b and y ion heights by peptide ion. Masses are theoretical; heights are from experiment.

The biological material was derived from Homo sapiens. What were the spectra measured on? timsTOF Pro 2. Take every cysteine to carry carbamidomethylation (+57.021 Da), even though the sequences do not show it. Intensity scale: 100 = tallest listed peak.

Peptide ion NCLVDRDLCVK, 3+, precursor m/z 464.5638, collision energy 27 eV
246.181/18 [y2]
275.081/43 [b2]
395.716/9 [y6++]
453.229/100 [y7++]
487.233/19 [b4]
502.763/57 [y8++]
519.296/68 [y4]
559.305/56 [y9++]
634.323/19 [y5]
639.321/35 [y10++]
873.388/33 [b7]
905.451/19 [y7]

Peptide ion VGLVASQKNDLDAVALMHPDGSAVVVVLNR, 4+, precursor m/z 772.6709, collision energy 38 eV
270.181/50 [b3]
289.162/36 [y2]
369.250/39 [b4]
402.246/65 [y3]
501.314/77 [y4]
506.775/36 [b10++]
600.383/100 [y5]
613.349/37 [y12++]
620.830/79 [b12++]
656.349/88 [b13++]
699.451/21 [y6]
798.520/21 [y7]
839.459/52 [y16++]
869.557/11 [y8]
888.993/10 [y17++]
924.512/14 [y18++]
931.993/58 [b18++]
982.025/21 [y19++]
1012.542/10 [b10]
1013.610/19 [y10]
1145.578/24 [b23++]
1217.150/33 [y23++]
1225.690/53 [y12]
1362.749/9 [y13]

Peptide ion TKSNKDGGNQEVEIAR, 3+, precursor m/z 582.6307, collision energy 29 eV
246.156/47 [y2]
359.240/8 [y3]
488.283/18 [y4]
559.320/21 [b5]
580.271/55 [b11++]
587.351/75 [y5]
658.334/26 [y12++]
715.355/80 [y13++]
716.394/52 [y6]
750.868/56 [b14++]
758.871/100 [y14++]
844.452/49 [y7]
958.495/17 [y8]
1015.517/31 [y9]
1072.538/8 [y10]
1159.534/8 [b11]
1187.565/36 [y11]

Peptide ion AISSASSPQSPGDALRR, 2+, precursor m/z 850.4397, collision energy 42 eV
515.341/100 [y4]
517.262/50 [b6]
604.294/23 [b7]
784.442/41 [y7]
829.405/27 [b9]
1096.586/53 [y10]
1183.618/14 [y11]
1185.538/31 [b13]